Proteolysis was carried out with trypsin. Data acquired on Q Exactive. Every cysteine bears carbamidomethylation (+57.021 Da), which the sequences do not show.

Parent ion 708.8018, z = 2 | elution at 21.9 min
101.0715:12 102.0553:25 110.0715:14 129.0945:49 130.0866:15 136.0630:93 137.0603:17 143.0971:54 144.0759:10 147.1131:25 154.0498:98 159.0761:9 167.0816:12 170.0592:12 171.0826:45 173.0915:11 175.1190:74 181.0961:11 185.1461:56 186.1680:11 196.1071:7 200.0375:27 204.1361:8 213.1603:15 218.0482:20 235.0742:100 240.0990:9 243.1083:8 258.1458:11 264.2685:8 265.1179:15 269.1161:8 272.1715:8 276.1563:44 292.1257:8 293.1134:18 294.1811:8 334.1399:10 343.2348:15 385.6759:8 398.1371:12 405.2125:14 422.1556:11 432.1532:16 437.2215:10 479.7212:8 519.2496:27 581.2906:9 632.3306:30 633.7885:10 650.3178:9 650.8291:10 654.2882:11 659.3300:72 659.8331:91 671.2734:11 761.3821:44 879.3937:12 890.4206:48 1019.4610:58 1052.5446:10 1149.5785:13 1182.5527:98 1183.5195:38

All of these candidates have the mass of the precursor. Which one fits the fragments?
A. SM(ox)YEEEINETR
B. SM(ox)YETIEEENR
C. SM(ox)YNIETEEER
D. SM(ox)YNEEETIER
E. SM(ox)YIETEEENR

A
b and y ions with a match: 9 for A, 5 for B, 4 for C, 4 for D and 4 for E.

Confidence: 0.99
Matched peaks:
| m/z | ion |
|---|---|
| 235.0742 | b2 |
| 175.1190 | y1 |
| 1019.4610 | y8 |
| 890.4206 | y7 |
| 761.3821 | y6 |
| 632.3306 | y5 |
| 519.2496 | y4 |
| 102.0553 | imm E |
| 405.2125 | y3 |
| 398.1371 | b3 |
| 422.1556 | int YEE |
| 334.1399 | b3-CH4SO |